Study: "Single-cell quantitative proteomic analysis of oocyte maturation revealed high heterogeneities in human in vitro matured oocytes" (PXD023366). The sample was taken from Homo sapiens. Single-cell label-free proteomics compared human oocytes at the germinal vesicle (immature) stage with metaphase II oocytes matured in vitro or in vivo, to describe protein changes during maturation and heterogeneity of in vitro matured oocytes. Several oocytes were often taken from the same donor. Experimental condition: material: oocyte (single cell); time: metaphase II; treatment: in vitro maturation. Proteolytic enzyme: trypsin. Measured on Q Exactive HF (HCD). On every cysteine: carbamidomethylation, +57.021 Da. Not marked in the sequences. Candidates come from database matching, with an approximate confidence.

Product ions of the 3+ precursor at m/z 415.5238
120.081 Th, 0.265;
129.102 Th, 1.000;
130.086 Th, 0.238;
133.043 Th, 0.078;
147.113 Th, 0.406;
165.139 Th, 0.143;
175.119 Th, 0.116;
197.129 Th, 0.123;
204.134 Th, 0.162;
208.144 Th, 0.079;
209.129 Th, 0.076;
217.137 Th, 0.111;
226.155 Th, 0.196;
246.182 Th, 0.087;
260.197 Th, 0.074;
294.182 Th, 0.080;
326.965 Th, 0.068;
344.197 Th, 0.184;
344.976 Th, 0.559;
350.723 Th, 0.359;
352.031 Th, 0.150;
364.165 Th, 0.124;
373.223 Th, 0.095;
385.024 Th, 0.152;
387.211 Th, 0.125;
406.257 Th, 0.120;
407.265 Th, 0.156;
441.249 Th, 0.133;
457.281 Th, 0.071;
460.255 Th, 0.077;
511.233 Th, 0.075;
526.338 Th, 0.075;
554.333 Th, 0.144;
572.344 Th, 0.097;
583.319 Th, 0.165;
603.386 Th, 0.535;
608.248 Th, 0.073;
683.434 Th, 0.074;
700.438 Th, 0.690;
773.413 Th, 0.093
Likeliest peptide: KPFSCNFCGK
Confidence: firm
Also possible: n/a
Mods: only the fixed ones; Elemental formula: C54H81N15O15S2; Calculated monoisotopic mass: 1243.5478 Da; Error: +1.4 ppm; Explained intensity: 39%; Backbone bonds with an ion: 7 of 9; Residues whose order the peaks leave open: K1-P2, C5-N6
Matched peaks: Imm-F 120.081 | y1-18 129.102 | y1-17 130.086 | Imm-C(cam) 133.043 | y1 147.113 | y2 204.134 | b2-18 208.144 | b2-17 209.129 | b2 226.155 | y3 364.165 | b3 373.223 | b4 460.255 | y4 511.233 | y5-17 608.248